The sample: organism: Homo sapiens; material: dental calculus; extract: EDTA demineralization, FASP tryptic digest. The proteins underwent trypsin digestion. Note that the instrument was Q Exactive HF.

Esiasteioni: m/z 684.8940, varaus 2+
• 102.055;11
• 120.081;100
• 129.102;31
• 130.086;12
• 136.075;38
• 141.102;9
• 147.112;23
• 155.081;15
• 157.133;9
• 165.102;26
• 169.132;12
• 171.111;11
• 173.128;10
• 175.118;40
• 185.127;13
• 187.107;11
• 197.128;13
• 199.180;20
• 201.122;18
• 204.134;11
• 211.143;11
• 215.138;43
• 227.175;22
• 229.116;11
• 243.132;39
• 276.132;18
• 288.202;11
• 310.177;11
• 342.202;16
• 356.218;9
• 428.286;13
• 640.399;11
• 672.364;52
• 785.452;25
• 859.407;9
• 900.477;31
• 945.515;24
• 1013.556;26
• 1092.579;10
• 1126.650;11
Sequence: EIIIN[Deamidated]LPATVER
Conf.: toss-up, 50%
Next best: ELILN[Deamidated]LPATVER, toss-up, 50%
The sequence fits with Ile and with Leu.
Observed mass: 1367.773 Da
Peaks accounted for for the leading candidate: 672.364 (y6), 215.138 (a2), 175.118 (y1), 243.132 (b2), 900.477 (y8), 1013.556 (y9), 785.452 (y7), 342.202 (int. IIN[Deamidated]), 102.055 (a1), 1126.650 (y10), 356.218 (b3)